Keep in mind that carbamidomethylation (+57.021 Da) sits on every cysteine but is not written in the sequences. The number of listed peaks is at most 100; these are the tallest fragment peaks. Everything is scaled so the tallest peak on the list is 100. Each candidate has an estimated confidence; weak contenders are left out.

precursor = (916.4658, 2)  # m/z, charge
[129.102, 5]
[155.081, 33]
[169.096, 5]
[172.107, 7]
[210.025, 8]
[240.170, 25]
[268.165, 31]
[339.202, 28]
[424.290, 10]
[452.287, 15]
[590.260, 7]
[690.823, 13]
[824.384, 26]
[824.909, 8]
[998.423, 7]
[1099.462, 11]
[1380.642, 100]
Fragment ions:
- 129.102: y1-H2O
- 155.081: int PG
- 169.096: int PA
- 268.165: int LPG
- 339.202: b4
- 424.290: a5
- 452.287: b5
- 690.823: y12++
- 998.423: y8
- 1099.462: y9
- 1380.642: y12
ID: ALPGIPALTSSPCQYEK - probable, 90%
Share of listed intensity explained: 76%
Bonds covered: 4 of 16
Source protein: Signal transduction protein (PP_5311, Q88C72)
Residues: 97-113
Organism: Pseudomonas putida
Measured neutral mass: 1830.917 Da

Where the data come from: Material from Pseudomonas putida KT2440 was analysed. Digestion protease: trypsin. Run on LTQ Orbitrap XL.